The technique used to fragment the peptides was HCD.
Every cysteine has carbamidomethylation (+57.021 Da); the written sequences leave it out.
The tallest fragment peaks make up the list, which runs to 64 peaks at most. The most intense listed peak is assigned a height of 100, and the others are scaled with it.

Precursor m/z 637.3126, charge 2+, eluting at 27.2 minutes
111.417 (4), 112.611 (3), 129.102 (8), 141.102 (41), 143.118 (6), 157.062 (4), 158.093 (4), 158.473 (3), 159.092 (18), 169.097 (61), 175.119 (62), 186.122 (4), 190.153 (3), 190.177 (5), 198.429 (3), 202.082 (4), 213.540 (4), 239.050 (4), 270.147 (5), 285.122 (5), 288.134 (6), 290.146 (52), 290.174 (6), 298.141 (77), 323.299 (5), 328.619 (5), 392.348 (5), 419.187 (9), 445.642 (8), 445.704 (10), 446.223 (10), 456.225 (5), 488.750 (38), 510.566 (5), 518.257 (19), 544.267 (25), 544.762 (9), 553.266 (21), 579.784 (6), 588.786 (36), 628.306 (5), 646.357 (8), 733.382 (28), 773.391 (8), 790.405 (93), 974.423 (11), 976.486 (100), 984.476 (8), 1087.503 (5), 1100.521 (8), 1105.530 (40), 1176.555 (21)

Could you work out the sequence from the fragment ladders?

The precursor has m/z 637.3126 and charge 2+, which gives a neutral mass of 1272.611 Da.

y ladder (C-terminus first), start = water + proton (19.018):
y1 175.119: +156.101 = R
y2 290.146: +115.027 = D
y3 419.187: +129.041 = E
y4 518.257: +99.070 = V
y5 646.357: +128.100 = K
y6 733.382: +87.025 = S
y7 790.405: +57.023 = G
y8 976.486: +186.081 = W
y9 1105.530: +129.044 = E
y10 1176.555: +71.025 = A
Delta mass, final y ion to intact peptide (MH+): 97.06 = P

b series from the N-terminal end, starting value H+ (1.007):
b2 169.097: +168.090 = maybe A + P; order not shown
b3 298.141: +129.044 = E
b(n) 984.476: +686.335 = a gap, left open
Step from the final b ion to the whole peptide (MH+ - H2O): 271.13 = maybe D + R; order not shown

Match: PAEWGSKVEDR, calculated mass 1272.610 Da.

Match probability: 99%
Fragment ions:
mz,ion
141.102,a2+
158.093,y1-NH3+
159.092,imm. W
169.097,b2+
175.119,y1+
270.147,a3+
290.146,y2+
298.141,b3+
419.187,y3+
488.750,y8++
518.257,y4+
544.267,y9-H2O++
544.762,y9-NH3++
553.266,y9++
579.784,y10-H2O++
588.786,y10++
628.306,prec-H2O++
646.357,y5+
733.382,y6+
773.391,y7-NH3+
790.405,y7+
976.486,y8+
984.476,b9+
1087.503,y9-H2O+
1105.530,y9+
1176.555,y10+